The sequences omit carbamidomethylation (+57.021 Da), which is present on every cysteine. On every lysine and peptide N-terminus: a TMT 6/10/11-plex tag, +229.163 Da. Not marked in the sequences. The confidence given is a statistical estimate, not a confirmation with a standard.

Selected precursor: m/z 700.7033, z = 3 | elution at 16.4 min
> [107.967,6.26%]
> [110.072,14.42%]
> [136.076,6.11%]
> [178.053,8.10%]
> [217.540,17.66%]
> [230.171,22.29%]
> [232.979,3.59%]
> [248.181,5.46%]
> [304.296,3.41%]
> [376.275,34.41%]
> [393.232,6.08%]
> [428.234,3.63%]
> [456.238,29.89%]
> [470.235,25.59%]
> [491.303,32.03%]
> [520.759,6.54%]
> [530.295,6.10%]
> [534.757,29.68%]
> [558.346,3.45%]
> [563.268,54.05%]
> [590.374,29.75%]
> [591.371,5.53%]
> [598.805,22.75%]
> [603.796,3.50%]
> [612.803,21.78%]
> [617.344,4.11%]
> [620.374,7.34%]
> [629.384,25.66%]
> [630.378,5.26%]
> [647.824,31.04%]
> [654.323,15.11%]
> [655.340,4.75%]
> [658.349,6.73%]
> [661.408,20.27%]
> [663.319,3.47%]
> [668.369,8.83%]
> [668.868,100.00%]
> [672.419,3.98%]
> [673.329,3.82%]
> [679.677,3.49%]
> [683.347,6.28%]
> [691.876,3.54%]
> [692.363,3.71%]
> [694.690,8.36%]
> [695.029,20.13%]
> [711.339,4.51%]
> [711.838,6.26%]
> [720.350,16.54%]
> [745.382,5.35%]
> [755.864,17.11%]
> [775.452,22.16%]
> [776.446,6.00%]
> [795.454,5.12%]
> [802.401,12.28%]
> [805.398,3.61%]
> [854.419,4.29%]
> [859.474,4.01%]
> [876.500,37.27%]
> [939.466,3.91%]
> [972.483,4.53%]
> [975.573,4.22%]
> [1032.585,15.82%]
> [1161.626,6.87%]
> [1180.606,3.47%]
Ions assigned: y1 at 376.275; y2 at 491.303; y3 at 590.374; y4 at 661.408; y5 at 775.452; y6 at 876.500; y7 at 975.573; y8 at 1032.585; y9 at 1161.626; b1 at 393.232; b2 at 530.295; b3 at 658.349; b4 at 745.382; b5 at 802.401; b6 at 939.466; b6^2 at 470.235; b7^2 at 534.757; b8^2 at 563.268; b9^2 at 612.803; b10^2 at 663.319; b11^2 at 720.350; b12^2 at 755.864; b13^2 at 805.398; y6-17 at 859.474; b9-18^2 at 603.796; b10-18^2 at 654.323; b11-18^2 at 711.339; b11-17^2 at 711.838; precursor-18^3 at 694.690; precursor-17^3 at 695.029; Imm-H at 110.072; Imm-Y at 136.076; whole tag at 230.171
Possible peptides:
#1 YHQSGHEGVTNAVDK (high, 99%)
Precursor mass error: +3.8 ppm | Share of listed intensity explained: 60% | Bond coverage: 14 of 14 | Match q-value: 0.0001 | From protein: CD151 antigen (Cd151, Q9QZA6) | Protein positions: 134-148 | Observed mass: 2099.088 Da | Order not shown by the fragments: none

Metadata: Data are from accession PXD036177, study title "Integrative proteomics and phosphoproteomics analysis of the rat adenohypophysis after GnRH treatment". This one is from Rattus norvegicus. Sample conditions: material: adenohypophysis; multiplexed conditions: negative control and GnRH (gonadorelin) treated. Peptides were generated by digestion with trypsin. MS/MS on Q Exactive HF, fragmentation by HCD.